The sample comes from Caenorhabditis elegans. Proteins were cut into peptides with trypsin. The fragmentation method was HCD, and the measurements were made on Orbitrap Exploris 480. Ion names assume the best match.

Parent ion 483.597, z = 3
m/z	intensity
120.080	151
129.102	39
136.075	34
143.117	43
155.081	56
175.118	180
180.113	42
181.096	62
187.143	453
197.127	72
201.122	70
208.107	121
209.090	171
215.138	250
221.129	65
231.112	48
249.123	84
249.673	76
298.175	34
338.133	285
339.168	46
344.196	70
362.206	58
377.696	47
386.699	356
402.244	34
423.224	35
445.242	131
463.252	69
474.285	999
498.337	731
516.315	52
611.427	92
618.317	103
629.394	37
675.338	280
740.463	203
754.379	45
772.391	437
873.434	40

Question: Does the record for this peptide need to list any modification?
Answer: Negative.

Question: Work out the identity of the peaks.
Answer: 120.080 is F immonium | 155.081 is int. PG | 175.118 is y1 | 187.143 is a2 | 197.127 is b2-H2O | 215.138 is b2 | 221.129 is int. FT-CO | 231.112 is int. FT-H2O | 249.123 is int. FT | 344.196 is b3-H2O | 362.206 is b3 | 377.696 is y7-H2O^2+ | 386.699 is y7^2+ | 402.244 is y3 | 445.242 is b4-H2O | 463.252 is b4 | 618.317 is y5 | 675.338 is y6 | 754.379 is y7-H2O | 772.391 is y7 | 873.434 is y8

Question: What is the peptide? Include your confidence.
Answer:
- TIFTITPGSEQVR	0.99

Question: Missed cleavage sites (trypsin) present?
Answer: The peptide contains none.

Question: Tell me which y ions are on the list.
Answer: y1, y3, y5, y6, y7 and y8.

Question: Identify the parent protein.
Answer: Probable aconitate hydratase, mitochondrial (aco-2, P34455), residues 409 to 421.

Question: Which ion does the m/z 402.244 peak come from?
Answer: Assignment for m/z 402.244: y3, i.e. the last 3 residues (QVR), charge 1+.